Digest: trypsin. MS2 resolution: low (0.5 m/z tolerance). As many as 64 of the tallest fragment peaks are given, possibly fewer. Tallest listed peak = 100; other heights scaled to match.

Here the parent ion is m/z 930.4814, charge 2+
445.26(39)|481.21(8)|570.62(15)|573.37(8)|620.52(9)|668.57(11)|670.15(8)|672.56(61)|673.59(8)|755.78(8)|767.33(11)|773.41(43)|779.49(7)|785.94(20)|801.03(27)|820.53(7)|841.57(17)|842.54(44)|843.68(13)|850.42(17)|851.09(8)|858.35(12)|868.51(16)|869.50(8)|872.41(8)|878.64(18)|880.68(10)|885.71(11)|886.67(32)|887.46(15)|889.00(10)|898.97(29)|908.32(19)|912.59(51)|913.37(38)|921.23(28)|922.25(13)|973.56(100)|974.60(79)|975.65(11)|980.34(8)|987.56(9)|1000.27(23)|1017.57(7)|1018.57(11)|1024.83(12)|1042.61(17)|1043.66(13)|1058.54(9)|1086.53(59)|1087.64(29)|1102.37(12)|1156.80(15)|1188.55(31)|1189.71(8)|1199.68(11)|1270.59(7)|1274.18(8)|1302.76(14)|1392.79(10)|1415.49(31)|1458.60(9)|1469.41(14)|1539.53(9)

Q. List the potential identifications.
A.
* DGSAATSDIISGINLAAQR (prob. 99%)

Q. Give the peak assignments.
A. 445.26 = y4+, 672.56 = y6+, 673.59 = y6+ isotope, 801.03 = y16++, 842.54 = y8+, 843.68 = y8+ isotope, 1018.57 = b11+, 1042.61 = y10+, 1043.66 = y10+ isotope, 1188.55 = b13+, 1189.71 = b13+ isotope, 1270.59 = y12+, 1302.76 = b14+

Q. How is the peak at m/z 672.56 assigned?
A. Ion y6+ is the peak at m/z 672.56: the last 6 residues (NLAAQR), charge 1+.

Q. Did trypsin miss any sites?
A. Count: 0.

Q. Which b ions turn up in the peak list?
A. b11, b13 and b14.

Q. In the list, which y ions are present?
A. y4, y6, y8, y10, y12 and y16.